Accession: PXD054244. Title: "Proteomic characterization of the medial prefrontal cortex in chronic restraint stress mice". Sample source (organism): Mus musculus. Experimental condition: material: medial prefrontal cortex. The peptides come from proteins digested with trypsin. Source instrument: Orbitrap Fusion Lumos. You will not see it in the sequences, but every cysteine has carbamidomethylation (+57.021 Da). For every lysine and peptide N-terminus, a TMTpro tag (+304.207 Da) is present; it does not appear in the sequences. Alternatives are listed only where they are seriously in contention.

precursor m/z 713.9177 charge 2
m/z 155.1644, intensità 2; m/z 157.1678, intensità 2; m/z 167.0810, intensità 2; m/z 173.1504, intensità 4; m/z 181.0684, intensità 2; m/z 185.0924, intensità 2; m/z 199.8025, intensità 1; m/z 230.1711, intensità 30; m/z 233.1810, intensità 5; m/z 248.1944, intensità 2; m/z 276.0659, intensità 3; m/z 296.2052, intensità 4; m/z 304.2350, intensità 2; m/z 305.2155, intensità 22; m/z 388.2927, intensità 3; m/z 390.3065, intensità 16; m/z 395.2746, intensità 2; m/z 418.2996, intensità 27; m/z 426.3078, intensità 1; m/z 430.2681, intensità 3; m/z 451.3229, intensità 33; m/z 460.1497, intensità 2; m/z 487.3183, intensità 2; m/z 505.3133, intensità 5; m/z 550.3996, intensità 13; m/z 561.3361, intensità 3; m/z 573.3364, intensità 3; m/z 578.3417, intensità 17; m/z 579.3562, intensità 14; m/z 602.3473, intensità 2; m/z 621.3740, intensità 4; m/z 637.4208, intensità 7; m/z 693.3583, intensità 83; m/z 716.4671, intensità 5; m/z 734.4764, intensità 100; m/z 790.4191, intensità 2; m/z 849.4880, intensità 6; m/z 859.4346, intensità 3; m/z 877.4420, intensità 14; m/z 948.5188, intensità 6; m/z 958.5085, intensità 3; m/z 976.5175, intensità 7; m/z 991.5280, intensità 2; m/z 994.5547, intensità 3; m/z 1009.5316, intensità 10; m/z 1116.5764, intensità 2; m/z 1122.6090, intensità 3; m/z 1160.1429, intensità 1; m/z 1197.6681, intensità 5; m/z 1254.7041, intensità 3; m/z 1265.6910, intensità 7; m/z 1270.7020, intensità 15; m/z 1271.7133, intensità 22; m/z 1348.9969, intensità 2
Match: LCDPSVK, 85% / ICDPSVK, 15%
I/L variants: identical fragment masses.
Modifications: only the fixed ones
Formula: C50[13C]14H109N11[15N]4O18S
Error: +4.3 ppm
Backbone bonds with an ion: 5 of 6
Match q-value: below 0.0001
Neutral mass: 1425.821 Da
Order not fixed by the main ion series: C2-D3
Explained peaks (top candidate): y4 at 734.4764, b3 at 693.3583, y1 at 451.3229, b1 at 418.2996, whole tag at 305.2155, a1 at 390.3065, b5 at 877.4420, y6 at 1009.5316, y3 at 637.4208, b6 at 976.5175, a6 at 948.5188, y4-H2O at 716.4671, b5-H2O at 859.4346, int CD at 276.0659, b6-H2O at 958.5085, int PS at 185.0924, b4 at 790.4191, int PS-H2O at 167.0810, int CDPS at 460.1497, y6-H2O at 991.5280